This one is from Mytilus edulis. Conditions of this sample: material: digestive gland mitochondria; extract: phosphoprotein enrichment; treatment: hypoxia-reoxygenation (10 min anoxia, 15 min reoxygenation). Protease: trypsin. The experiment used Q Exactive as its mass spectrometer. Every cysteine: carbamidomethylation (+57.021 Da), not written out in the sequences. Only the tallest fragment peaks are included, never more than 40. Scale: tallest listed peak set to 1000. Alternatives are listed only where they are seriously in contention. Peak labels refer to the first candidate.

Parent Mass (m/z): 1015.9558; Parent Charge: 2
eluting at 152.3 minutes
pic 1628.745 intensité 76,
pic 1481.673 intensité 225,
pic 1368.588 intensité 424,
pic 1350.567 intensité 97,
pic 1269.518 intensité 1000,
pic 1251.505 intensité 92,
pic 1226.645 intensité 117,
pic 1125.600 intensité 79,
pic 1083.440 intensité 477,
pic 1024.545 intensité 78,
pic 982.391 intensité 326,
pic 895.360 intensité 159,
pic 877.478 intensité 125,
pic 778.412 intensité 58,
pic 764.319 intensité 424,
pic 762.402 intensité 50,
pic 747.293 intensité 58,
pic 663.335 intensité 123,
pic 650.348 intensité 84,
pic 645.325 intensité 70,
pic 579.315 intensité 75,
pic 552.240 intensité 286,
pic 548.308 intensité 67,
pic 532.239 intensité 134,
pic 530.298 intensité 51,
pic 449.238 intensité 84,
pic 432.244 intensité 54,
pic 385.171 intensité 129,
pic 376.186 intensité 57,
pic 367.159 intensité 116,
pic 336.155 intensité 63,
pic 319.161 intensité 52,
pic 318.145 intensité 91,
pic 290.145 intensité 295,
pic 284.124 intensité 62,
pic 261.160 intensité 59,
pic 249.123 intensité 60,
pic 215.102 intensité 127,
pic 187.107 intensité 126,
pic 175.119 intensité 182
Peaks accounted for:
y1 175.119
a2 187.107
b2 215.102
internal TF 249.123
internal FL 261.160
b3-H2O 284.124
y2 290.145
internal STF-H2O 318.145
internal STF 336.155
b4-H2O 385.171
internal STFL 449.238
b5-H2O 532.239
y4 552.240
b6-H2O 645.325
b6 663.335
y6-NH3 747.293
b7 762.402
y6 764.319
y7 895.360
y8 982.391
y9 1083.440
y10-H2O 1251.505
y10 1269.518
y11-H2O 1350.567
y11 1368.588
y12 1481.673
y13 1628.745
What it could be:
#1 DVSTFLVWTSMPDFDDR - 90%
Elemental formula: C91H131N21O30S
Theoretical neutral mass: 2029.9091 Da
Explained intensity: 84%
Backbone bonds with an ion: 12 of 16
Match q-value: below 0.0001
Protein: CYC1 (MEDL_29731, A0A8S3S9P6)
Residues: 249-265
Organism: Mytilus edulis
Neutral mass: 2029.897 Da
Stretches of unproven order: D1-V2, S3-T4, P12-D13, F14-D15